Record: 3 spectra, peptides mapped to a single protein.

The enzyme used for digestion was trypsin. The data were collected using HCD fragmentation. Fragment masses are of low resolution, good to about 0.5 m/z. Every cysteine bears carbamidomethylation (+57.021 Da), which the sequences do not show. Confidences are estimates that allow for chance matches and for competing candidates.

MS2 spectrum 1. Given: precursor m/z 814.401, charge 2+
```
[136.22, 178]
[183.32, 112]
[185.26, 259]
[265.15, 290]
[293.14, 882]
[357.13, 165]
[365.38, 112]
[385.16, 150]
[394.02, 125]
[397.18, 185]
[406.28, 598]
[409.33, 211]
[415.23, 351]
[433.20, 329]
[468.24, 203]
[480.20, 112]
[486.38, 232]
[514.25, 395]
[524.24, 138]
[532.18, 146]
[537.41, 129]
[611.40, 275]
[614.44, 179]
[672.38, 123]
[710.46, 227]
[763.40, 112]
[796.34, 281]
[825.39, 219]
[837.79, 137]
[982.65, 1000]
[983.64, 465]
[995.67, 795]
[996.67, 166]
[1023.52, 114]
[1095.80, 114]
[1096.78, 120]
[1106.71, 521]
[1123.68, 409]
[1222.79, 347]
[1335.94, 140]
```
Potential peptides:
  YEIVQGLDVSDFSR - 0.99
Marked peaks:
* 265.15 = a2+
* 293.14 = b2+
* 406.28 = b3+
* 409.33 = y3+
* 524.24 = y4+
* 611.40 = y5+
* 672.38 = b6-H2O+
* 710.46 = y6+
* 825.39 = y7+
* 995.67 = y9+
* 996.67 = y9+ iso1
* 1123.68 = y10+
* 1222.79 = y11+
* 1335.94 = y12+

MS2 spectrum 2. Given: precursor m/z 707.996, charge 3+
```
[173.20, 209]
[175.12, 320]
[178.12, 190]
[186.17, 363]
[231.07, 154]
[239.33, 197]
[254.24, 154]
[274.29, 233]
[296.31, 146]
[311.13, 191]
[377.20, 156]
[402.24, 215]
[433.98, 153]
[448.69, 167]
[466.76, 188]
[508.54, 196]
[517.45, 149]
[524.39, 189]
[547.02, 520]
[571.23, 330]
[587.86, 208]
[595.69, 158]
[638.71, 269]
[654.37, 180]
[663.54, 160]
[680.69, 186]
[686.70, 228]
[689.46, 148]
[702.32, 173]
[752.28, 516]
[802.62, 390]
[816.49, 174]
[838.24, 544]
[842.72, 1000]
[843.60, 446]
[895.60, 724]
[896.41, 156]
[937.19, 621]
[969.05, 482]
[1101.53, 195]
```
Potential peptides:
  GKM[+15.9949]DATAQELEEERDEVR - 0.99
Marked peaks:
* 175.12 = y1+
* 186.17 = b2+
* 274.29 = y2+
* 402.24 = y6++
* 587.86 = y9++
* 595.69 = b11++
* 702.32 = prec-H2O+++
* 752.28 = y12++
* 802.62 = y13++
* 838.24 = y14++
* 895.60 = y15++
* 969.05 = y16++

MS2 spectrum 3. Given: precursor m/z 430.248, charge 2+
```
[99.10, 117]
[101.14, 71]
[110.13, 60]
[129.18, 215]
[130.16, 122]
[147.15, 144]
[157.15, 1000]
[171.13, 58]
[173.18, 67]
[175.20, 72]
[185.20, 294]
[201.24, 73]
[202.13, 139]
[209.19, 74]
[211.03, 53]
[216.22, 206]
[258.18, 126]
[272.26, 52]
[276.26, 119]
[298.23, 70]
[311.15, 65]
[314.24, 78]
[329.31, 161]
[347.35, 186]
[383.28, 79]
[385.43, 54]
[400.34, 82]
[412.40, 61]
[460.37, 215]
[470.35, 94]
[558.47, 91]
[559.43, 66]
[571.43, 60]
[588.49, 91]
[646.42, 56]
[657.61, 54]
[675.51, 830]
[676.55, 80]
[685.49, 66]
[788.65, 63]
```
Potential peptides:
  ALSQLAEK - 0.99
Marked peaks:
* 129.18 = y1-H2O+
* 147.15 = y1+
* 157.15 = a2+
* 185.20 = b2+
* 258.18 = y2-H2O+
* 272.26 = b3+
* 276.26 = y2+
* 329.31 = y3-H2O+ or y6-H2O++
* 347.35 = y3+
* 383.28 = b4-NH3+
* 400.34 = b4+
* 460.37 = y4+
* 571.43 = y5-NH3+
* 588.49 = y5+
* 675.51 = y6+
* 676.55 = y6+ iso1
* 685.49 = a7+
* 788.65 = y7+

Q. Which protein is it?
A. Malate dehydrogenase (mdh, Q9RXI8).

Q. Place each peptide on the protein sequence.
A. ALSQLAEK (165-172), YEIVQGLDVSDFSR (293-306), GKMDATAQELEEERDEVR (307-324).

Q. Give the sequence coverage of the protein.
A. 40 out of 330 residues (12%).